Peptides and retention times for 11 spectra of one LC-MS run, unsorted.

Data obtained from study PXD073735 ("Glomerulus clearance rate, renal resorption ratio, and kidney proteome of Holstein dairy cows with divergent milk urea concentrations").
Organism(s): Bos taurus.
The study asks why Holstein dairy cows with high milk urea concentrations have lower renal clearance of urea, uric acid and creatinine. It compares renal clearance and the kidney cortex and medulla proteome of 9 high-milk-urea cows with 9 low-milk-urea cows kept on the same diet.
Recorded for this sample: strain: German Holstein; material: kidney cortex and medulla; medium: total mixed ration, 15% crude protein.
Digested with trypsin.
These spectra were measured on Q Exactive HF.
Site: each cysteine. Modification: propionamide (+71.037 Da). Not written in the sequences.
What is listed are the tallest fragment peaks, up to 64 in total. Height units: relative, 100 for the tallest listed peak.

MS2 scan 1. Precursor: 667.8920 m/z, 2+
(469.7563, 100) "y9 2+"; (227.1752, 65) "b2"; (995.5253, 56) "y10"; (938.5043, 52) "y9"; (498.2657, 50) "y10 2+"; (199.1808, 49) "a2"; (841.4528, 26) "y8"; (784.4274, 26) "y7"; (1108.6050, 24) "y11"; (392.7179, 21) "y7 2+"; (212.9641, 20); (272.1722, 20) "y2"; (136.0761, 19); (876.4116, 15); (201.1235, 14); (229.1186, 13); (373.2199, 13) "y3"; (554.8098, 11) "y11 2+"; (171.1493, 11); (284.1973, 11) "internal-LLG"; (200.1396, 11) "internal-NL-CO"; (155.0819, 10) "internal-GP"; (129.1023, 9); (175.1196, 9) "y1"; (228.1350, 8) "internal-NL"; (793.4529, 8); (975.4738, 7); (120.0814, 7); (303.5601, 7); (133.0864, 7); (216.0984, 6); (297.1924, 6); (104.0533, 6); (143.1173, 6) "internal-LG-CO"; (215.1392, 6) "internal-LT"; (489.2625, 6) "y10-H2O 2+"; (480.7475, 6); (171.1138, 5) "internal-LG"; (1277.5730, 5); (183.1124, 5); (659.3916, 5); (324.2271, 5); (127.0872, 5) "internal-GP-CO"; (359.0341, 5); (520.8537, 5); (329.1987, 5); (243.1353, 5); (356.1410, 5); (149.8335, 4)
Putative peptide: LLLGPGPSNLTPR - 0.99
tR = 55.1 min

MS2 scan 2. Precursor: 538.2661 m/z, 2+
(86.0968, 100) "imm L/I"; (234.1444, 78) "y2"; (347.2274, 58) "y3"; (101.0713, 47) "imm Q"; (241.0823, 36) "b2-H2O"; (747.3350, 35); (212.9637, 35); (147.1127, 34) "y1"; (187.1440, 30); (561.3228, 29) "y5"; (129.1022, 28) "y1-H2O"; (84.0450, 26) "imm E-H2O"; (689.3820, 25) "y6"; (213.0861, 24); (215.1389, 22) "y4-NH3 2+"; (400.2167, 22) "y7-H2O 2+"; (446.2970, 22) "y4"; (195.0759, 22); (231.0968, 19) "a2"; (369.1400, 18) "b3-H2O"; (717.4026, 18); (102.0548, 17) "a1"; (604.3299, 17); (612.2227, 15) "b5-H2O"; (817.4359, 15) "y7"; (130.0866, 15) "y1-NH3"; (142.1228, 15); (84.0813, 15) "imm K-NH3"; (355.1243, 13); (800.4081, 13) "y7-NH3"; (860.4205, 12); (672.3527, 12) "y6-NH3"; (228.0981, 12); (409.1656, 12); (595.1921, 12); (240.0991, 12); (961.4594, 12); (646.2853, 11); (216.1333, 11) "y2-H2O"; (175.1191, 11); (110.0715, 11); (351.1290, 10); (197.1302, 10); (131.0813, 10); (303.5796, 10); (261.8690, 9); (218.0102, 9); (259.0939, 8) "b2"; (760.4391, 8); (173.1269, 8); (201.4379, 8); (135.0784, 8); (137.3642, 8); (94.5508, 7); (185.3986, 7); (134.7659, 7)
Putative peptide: EEQQDVLSK - 0.99
tR = 21.1 min

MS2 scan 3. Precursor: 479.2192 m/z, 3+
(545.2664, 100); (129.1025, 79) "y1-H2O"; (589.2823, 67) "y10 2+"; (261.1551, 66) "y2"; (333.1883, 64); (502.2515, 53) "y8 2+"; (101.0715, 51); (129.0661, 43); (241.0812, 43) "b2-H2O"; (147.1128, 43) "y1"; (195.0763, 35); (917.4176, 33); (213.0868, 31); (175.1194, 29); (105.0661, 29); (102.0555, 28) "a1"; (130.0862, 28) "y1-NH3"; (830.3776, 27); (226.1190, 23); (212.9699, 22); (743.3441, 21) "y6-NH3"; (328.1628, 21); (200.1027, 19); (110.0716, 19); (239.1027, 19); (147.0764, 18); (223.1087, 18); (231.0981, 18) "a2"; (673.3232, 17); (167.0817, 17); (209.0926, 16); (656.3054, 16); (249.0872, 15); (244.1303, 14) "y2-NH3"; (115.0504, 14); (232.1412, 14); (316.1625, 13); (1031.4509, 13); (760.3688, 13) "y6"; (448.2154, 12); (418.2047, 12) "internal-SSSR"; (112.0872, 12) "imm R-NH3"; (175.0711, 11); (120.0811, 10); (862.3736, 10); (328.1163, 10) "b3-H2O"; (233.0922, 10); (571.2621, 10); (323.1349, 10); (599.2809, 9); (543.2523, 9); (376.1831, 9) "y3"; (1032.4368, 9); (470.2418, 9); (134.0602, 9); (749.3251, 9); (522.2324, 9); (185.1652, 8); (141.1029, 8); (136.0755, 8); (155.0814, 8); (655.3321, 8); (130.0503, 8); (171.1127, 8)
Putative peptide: EESSSRPTWDNK - 0.99
tR = 18.9 min

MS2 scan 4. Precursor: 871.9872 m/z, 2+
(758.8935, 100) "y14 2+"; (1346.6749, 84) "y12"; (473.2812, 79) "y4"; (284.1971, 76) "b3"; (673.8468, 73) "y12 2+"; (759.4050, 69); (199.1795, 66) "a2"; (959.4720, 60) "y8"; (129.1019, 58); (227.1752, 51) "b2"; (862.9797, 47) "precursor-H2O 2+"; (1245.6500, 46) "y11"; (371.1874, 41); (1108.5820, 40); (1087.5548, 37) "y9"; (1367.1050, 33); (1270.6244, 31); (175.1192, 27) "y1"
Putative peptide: LIGLTGTKEEIDQVAR - 0.99
tR = 52.0 min

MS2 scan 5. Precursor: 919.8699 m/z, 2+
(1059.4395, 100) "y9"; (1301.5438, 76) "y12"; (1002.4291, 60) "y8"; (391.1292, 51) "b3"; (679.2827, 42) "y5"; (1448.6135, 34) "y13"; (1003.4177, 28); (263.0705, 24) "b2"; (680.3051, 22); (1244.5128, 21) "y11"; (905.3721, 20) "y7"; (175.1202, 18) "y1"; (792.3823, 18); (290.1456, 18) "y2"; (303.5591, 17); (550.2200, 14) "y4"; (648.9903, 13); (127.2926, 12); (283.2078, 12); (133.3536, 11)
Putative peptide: DM(+15.99)QFGGQGPPEEMEDR - 0.99
tR = 41.2 min

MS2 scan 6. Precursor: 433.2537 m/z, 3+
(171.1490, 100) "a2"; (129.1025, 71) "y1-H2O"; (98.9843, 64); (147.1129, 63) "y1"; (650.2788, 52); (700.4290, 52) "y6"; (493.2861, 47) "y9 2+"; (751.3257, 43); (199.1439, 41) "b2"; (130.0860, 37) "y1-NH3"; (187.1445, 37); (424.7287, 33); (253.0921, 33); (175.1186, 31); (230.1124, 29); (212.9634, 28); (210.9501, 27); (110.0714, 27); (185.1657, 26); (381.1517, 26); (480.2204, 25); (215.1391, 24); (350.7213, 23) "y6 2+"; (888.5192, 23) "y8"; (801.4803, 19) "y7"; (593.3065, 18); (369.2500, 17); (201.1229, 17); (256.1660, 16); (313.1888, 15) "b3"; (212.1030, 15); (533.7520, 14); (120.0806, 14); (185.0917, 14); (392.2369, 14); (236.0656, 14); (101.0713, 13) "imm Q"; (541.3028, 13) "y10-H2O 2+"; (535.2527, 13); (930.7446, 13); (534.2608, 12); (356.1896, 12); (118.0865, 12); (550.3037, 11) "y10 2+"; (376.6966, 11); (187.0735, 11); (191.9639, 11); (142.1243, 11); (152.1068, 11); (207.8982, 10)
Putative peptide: VVNPSTPSQLKK - 0.99
tR = 19.6 min

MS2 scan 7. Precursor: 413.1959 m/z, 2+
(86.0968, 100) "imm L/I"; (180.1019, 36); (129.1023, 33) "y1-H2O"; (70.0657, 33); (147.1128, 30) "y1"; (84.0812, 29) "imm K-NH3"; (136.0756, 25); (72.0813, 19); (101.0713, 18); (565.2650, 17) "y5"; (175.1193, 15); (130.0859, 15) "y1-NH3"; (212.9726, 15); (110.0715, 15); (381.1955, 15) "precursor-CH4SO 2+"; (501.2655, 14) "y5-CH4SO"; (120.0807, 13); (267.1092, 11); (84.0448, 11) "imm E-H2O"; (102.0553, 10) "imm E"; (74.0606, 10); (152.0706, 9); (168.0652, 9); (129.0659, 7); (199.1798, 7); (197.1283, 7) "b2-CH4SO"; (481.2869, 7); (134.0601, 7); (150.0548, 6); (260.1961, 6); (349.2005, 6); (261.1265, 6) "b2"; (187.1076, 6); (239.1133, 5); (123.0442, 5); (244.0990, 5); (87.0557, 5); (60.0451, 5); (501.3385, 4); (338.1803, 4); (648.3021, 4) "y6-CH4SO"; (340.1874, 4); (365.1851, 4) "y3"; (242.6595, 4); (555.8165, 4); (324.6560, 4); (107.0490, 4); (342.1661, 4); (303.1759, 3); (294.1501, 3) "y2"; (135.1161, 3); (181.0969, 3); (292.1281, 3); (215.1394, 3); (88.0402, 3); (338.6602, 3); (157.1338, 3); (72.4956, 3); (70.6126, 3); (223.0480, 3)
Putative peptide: LM(+15.99)AEAM(+15.99)K - 0.95
tR = 24.3 min

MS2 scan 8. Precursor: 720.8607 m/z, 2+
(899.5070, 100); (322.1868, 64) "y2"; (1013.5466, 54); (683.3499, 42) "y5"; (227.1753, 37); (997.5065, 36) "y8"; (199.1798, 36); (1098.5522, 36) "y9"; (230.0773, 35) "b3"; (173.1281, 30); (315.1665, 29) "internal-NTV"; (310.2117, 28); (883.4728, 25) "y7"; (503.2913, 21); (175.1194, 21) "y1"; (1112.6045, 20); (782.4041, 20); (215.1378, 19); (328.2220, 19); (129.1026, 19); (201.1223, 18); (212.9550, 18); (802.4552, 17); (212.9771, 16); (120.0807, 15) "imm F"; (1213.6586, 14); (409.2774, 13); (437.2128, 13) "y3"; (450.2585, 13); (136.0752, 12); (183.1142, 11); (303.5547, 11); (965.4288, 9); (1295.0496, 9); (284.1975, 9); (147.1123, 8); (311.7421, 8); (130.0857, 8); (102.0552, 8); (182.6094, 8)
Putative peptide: GGDLTNTVFVDFR - 0.99
Likely interfering peptide: LLTVNPWLTQVR/2 at m/z 720.42, with 227.1753 = b2, 328.2220 = b3, 503.2913 = y4, 802.4552 = y6, 899.5070 = y7, 1013.5466 = y8, 1213.6586 = y10
tR = 70.1 min

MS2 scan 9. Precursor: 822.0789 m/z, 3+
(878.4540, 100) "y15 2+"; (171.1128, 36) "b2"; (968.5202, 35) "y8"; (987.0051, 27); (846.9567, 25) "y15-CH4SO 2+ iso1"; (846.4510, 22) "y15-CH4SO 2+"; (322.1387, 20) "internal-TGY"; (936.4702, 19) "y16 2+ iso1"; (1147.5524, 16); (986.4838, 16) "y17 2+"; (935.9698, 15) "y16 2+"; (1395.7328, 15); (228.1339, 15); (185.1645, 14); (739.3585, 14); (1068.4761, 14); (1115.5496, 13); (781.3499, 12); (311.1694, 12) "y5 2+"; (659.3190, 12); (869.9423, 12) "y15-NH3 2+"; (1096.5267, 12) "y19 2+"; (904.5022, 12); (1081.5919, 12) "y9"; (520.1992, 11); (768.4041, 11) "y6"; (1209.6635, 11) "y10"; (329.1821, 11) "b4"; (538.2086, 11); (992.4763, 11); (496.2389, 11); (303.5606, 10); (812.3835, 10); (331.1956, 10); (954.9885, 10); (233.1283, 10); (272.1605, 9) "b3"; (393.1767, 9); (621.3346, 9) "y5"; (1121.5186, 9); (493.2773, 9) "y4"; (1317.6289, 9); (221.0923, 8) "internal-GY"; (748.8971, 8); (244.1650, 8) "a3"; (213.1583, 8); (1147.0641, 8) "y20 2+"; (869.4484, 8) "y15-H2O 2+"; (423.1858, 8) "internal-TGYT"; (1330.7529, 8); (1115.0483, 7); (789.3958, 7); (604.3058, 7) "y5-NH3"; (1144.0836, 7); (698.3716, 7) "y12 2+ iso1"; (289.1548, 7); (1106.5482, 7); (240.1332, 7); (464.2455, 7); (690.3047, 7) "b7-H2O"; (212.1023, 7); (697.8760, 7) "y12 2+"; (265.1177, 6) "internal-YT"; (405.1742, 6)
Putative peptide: AVTGYTDPYTGQQISLFQAM(+15.99)KK isolated at M+1 - 0.85 or AVTGYTDPYTGEQISLFQAM(+15.99)KK - 0.05
tR = 57.2 min

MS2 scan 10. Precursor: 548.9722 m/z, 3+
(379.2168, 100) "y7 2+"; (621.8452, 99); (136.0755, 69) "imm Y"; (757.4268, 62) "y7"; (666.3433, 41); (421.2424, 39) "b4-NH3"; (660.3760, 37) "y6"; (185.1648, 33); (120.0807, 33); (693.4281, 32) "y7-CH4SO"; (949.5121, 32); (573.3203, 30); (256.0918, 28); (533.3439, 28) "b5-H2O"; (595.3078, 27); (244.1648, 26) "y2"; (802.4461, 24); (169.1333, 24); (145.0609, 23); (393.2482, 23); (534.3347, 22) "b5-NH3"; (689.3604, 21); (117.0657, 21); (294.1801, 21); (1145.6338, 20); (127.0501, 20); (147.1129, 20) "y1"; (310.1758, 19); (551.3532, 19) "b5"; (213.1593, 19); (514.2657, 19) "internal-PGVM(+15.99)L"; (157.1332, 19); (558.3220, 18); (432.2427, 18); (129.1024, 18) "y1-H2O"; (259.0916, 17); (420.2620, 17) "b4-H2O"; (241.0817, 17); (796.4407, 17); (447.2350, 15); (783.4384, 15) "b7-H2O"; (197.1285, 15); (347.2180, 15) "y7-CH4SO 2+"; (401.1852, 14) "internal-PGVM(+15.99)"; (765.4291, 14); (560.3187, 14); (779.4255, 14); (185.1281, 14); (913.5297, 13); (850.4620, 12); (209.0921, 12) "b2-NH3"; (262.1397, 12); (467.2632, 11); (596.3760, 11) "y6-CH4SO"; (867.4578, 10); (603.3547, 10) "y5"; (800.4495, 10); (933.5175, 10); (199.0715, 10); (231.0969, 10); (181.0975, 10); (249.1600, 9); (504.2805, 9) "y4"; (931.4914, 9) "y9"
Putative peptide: QPLVIYSSPGVM(+15.99)LPK - 0.99
Likely interfering peptide: GSEEPPVFLEIHYK/3 at m/z 548.95, with 145.0609 = b2, 310.1758 = y2, 447.2350 = y3, 560.3187 = y4, 689.3604 = y5, 802.4461 = y6, 949.5121 = y7, 1145.6338 = y9
tR = 59.8 min

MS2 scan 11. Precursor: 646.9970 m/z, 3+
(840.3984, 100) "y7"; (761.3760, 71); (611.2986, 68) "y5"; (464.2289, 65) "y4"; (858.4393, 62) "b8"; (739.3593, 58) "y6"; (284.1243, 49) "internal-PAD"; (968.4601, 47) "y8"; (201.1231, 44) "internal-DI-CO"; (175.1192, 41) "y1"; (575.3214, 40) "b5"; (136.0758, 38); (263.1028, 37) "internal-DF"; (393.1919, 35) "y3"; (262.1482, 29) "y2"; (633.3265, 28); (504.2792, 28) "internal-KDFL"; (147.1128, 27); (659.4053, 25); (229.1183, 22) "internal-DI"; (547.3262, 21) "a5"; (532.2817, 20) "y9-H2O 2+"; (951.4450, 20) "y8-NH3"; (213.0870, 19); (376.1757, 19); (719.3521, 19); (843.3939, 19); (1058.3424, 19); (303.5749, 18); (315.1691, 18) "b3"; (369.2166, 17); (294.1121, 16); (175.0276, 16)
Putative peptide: AKDFLPADIQTQFAMSR - 0.99
tR = 65.2 min